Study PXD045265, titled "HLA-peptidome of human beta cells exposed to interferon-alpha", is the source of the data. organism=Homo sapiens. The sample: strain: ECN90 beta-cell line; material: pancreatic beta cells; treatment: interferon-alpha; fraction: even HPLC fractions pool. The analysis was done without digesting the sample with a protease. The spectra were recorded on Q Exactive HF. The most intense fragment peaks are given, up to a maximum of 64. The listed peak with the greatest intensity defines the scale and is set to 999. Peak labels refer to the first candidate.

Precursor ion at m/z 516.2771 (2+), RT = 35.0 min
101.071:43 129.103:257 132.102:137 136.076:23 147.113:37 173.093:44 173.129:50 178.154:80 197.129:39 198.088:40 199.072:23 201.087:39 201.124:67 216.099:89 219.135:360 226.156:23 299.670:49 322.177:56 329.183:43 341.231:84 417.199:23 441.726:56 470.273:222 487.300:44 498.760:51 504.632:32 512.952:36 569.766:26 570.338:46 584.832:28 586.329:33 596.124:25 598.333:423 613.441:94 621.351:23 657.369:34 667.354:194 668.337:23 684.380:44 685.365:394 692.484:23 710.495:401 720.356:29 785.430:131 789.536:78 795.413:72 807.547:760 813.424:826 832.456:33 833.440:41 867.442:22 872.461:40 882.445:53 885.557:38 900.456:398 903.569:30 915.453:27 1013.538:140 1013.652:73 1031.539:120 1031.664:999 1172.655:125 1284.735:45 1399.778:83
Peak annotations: 132.102 y1 +L, 219.135 y2 +S, 341.231 b3 +RAL, 470.273 b4 +E, 598.333 b5 +Q, 299.670 b5++, 685.365 b6 +S, 813.424 b7 +Q, 900.456 b8 +S, 201.124 y2-H2O, 329.183 y3-H2O, 417.199 y4-NH3, 667.354 b6-H2O, 668.337 b6-NH3, 795.413 b7-H2O, 882.445 b8-H2O, 441.726 b8-H2O++, 570.338 a5, 657.369 a6, 785.430 a7, 872.461 a8, 198.088 internal QS-H2O, 216.099 internal QS, 101.071 Q immonium
Hits:
* RALEQSQSL (firm)
Elemental formula: C42H74N14O16
Share of listed intensity explained: 48%
Bond coverage: 6 of 8